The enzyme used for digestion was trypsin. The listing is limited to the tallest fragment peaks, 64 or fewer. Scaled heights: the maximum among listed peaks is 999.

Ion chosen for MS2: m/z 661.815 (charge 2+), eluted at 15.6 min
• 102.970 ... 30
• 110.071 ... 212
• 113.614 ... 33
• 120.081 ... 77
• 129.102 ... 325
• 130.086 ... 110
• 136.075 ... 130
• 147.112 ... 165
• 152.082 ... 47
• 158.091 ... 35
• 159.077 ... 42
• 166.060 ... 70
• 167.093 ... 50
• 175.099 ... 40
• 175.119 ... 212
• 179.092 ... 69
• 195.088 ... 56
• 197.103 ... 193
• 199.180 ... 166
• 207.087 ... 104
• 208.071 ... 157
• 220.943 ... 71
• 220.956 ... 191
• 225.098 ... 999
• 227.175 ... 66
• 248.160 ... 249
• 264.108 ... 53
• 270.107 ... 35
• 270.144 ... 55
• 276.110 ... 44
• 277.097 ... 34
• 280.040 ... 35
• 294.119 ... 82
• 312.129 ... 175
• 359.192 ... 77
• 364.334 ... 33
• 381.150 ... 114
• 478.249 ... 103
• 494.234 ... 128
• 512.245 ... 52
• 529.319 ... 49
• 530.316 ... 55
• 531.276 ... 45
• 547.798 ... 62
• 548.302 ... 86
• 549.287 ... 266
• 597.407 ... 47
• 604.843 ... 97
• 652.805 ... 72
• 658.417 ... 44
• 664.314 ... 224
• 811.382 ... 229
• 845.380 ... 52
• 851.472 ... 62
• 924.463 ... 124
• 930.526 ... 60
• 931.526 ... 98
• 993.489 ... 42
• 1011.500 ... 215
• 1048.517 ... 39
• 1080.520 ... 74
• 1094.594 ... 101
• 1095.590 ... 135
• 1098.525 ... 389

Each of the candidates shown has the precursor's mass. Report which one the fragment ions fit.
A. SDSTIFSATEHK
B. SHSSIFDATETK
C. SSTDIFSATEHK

B; SHSSIFDATETK.

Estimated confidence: 99%
Ions assigned:
b2: 225.098
y10: 1098.525
y1-H2O: 129.102
y5: 549.287
y2: 248.160
y7: 811.382
y6: 664.314
y9: 1011.500
immonium H: 110.071
a2: 197.103
b3: 312.129
y1: 147.112
b5-H2O: 494.234
y8: 924.463
b4-H2O: 381.150
y1-NH3: 130.086
b2-H2O: 207.087
y4: 478.249
b3-H2O: 294.119
immonium F: 120.081
y3-H2O: 359.192
y10-H2O: 1080.520
precursor-H2O++: 652.805
b8: 845.380
b5: 512.245
y5-H2O: 531.276
y9-H2O: 993.489